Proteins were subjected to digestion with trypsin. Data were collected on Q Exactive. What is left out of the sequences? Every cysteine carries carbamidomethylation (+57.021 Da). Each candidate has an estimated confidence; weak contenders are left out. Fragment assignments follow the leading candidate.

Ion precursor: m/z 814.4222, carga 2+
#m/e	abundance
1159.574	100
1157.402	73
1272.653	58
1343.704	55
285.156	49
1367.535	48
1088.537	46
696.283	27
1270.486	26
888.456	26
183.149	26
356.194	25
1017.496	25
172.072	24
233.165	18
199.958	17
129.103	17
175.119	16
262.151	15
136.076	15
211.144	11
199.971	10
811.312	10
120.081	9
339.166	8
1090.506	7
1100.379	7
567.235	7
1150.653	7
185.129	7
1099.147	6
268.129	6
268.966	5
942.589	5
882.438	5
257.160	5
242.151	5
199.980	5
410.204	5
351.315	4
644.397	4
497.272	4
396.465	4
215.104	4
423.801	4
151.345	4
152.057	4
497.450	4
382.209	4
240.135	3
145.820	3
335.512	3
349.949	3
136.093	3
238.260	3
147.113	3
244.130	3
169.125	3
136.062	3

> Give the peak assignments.
1159.574 [y(11)], 1272.653 [y(12)], 1343.704 [y(13)], 285.156 [b(3)], 1088.537 [y(10)], 888.456 [y(8)], 356.194 [b(4)], 1017.496 [y(9)], 172.072 [b(2)], 175.119 [y(1)], 262.151 [y(2)], 339.166 [b(4)-NH3], 185.129 [internal IA], 268.129 [b(3)-NH3], 257.160 [a(3)], 242.151 [internal LQ]

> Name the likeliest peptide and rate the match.
NGIAIAAENLQAAESR
Chance of being right: 99%
Competing matches: none close

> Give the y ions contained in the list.
y1, y2, y8, y9, y10, y11, y12 and y13.

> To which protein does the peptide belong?
Flagellin (flaB, A0A0B7GXE1, Treponema phagedenis), residues 228 to 243.

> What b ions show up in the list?
b2, b3 and b4.

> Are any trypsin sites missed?
None.